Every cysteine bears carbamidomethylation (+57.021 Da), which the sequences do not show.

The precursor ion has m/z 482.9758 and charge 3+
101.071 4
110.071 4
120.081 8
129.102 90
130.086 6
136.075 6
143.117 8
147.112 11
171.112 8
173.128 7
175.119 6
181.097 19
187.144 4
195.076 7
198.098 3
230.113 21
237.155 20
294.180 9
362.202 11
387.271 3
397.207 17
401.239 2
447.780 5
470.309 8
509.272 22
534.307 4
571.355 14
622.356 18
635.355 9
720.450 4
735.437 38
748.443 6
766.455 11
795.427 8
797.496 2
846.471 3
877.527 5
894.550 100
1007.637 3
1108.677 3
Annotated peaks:
y1: 147.11
y8: 797.50
y9: 894.55
y9^2: 447.78
y10: 1007.64
y11: 1108.68
y1-H2O: 129.10
y1-NH3: 130.09
y9-NH3: 877.53
Likeliest peptide: IKPTIPGGRLPAVK
Posterior probability: 0.90
Modified residues: none
Cleavages seen: 5 of 13
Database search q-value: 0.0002
Observed mass: 1445.906 Da

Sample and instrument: The sample comes from Schistosoma mansoni. The sample: material: esophageal fragment of adult worm; time: adult, 45 days after mouse infection. Protein digestion was performed with trypsin. MS/MS acquired on Q Exactive HF.